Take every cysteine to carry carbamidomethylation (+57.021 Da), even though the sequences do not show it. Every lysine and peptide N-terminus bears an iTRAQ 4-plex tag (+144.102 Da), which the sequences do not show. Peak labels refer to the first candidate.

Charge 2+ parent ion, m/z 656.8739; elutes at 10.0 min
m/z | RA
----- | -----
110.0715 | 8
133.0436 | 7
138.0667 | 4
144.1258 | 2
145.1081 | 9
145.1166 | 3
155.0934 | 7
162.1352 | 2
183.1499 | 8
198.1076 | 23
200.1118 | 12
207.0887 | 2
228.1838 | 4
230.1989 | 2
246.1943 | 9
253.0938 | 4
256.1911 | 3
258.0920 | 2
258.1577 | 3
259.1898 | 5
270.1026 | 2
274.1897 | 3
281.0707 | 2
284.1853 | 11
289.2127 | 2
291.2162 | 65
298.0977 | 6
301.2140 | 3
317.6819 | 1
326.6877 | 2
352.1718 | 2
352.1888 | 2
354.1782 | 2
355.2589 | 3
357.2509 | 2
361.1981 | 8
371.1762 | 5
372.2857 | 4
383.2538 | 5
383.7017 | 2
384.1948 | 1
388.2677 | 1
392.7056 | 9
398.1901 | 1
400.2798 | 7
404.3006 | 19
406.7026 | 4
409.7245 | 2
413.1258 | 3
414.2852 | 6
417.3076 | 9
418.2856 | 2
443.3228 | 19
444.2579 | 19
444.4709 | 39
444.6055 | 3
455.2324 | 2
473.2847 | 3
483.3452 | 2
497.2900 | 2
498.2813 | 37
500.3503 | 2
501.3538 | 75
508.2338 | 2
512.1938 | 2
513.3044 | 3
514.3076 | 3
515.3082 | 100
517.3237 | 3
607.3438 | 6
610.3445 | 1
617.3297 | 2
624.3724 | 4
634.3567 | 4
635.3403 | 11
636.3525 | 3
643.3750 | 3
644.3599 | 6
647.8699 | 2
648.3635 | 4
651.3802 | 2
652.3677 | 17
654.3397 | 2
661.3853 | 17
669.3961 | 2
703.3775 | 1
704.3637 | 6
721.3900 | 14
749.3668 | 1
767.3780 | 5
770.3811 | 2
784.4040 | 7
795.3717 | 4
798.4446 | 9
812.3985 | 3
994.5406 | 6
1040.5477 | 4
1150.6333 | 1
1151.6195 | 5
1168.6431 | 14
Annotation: y1 (291.22), y2 (404.30), y3 (501.35), y4 (661.39), y5 (798.44), b1 (301.21), b2 (400.28), b3 (515.31), b4 (652.37), b4++ (326.69), b5 (812.40), b5++ (406.70), b6++ (455.23), y1-NH3 (274.19), y3-H2O (483.35), y4-H2O (643.38), y4-NH3 (644.36), b2-NH3 (383.25), b3-NH3 (498.28), b4-H2O (634.36), b4-NH3 (635.34), b4-H2O++ (317.68), b5-NH3 (795.37), b5-NH3++ (398.19), a2 (372.29), a4 (624.37), a5 (784.40), parent-H2O++ (647.87), parent-NH3++ (648.36), int. DH (253.09), int. CP (258.09), int. HC-CO (270.10), int. HC (298.10), int. CPI (371.18), int. DHC (413.13), int. HCPI (508.23), int. VDHC (512.19), imm H (110.07), imm C(cam) (133.04), whole tag (145.11), b4-NH3 M+1 (636.35)
Peptide candidates: {"RVDHCPIK": "99%"}
PTMs: only the fixed ones
Monoisotopic mass: 1311.7325 Da
Error: +0.6 ppm
Explained intensity: 59%
Backbone bonds with an ion: 7 of 7
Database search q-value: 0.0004
From protein: Peptidyl-prolyl cis-trans isomerase FKBP2 (FKBP2, P26885)
Position in protein: 38-45
Taxon: Homo sapiens
Neutral mass: 1311.733 Da

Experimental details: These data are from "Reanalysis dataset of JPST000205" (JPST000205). The origin of the sample is Homo sapiens. Experimental condition: strain: HCT116; material: cells; health: colorectal cancer; itraq mix: metastatic clone (116, 117) vs non-metastatic parent clone (114, 115). The peptides come from proteins digested with trypsin. Recorded on LTQ Orbitrap Velos.